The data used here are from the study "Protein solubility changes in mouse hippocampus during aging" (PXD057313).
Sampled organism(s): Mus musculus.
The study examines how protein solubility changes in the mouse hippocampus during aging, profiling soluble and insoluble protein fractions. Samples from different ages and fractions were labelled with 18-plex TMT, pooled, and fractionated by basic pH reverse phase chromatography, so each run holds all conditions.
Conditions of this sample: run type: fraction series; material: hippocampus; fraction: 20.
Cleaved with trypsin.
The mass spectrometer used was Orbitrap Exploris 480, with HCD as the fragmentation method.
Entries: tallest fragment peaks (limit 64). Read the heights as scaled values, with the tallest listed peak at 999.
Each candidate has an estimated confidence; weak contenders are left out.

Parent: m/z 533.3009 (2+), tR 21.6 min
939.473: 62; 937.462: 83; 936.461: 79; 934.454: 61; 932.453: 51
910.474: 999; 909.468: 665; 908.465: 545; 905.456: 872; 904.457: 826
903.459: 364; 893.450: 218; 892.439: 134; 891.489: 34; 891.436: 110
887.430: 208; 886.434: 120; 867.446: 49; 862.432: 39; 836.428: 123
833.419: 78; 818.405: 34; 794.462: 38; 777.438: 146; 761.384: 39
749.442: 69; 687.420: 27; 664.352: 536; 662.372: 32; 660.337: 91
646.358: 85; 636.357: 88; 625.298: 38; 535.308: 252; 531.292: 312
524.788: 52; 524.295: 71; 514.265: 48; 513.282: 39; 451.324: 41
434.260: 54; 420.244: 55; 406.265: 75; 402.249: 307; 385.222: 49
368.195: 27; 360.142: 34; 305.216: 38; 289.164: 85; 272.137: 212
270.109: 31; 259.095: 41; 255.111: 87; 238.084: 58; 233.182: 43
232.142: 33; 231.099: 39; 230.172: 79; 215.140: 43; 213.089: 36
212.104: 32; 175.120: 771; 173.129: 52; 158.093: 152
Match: [TMTpro]-TETTPGR (prob. 90%)
Modified residues: a TMTpro tag on the N-terminus | Molecular formula: C38[13C]7H77N11[15N]2O16 | Explained intensity: 20% | Bonds covered: 5 of 6 | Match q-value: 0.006 | Organism: Mus musculus | Precursor neutral mass: 1064.587 Da | Residues the ladder does not order: T4-P5
Fragment assignments: 158.093 (y1-NH3) | 175.120 (y1) | 232.142 (y2) | 305.216 (tag ion) | 406.265 (b1) | 513.282 (y5-H2O) | 514.265 (y5-NH3) | 524.295 (precursor-H2O++) | 524.788 (precursor-NH3++) | 531.292 (y5) | 535.308 (b2) | 636.357 (b3) | 660.337 (y6) | 891.489 (b6)